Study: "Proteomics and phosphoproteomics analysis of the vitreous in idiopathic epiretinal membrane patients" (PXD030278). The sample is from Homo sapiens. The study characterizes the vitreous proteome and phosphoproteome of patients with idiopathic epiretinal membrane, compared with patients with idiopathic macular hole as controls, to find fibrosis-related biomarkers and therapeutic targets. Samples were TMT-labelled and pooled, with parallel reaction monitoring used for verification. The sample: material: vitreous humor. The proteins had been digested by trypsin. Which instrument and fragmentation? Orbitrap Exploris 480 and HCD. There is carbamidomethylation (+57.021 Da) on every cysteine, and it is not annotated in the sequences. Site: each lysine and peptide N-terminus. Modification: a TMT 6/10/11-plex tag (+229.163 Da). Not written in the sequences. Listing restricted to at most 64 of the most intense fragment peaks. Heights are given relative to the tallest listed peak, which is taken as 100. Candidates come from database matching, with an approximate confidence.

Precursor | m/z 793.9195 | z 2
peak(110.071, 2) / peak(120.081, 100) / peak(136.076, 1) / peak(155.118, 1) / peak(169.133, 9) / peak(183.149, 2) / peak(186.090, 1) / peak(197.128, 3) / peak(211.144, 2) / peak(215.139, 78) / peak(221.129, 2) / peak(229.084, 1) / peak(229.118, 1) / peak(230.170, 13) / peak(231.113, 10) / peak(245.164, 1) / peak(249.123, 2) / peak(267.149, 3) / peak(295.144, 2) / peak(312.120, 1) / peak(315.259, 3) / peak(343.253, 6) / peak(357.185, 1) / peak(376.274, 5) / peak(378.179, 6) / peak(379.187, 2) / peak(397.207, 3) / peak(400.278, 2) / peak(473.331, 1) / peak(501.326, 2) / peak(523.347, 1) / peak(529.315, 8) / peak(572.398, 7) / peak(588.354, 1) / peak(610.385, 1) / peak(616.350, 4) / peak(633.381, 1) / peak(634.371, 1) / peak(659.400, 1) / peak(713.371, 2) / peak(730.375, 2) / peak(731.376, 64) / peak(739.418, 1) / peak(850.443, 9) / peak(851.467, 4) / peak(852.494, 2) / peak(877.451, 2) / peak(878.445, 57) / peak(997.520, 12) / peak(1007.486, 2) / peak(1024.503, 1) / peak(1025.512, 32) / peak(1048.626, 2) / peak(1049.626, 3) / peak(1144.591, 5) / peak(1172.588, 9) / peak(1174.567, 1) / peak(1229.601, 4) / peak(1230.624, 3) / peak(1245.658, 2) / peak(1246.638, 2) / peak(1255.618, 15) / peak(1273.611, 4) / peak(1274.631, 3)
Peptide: IGESDFFFTVPV
Match probability: 99%
Precursor mass error: +0.8 ppm
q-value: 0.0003
Protein match: Retinol-binding protein 3 (RBP3, P10745)
Residues: 271-282
Organism: Homo sapiens
Measured neutral mass: 1585.824 Da
Peptide ends: one end was not made by the enzyme
Order not fixed by the main ion series: T9-V10, P11-V12
Peak identities: {"120.081": "immonium F", "197.128": "y2-H2O", "215.139": "y2", "221.129": "FT-CO internal", "230.170": "tag ion", "231.113": "FT-H2O internal", "249.123": "FT internal", "267.149": "FF-CO internal", "295.144": "FF internal", "315.259": "a1", "343.253": "b1", "400.278": "b2", "501.326": "a3", "529.315": "b3", "588.354": "a4", "616.350": "b4", "713.371": "b5-H2O", "731.376": "b5", "878.445": "b6", "997.520": "a7", "1025.512": "b7", "1144.591": "a8", "1172.588": "b8", "1255.618": "b9-H2O"}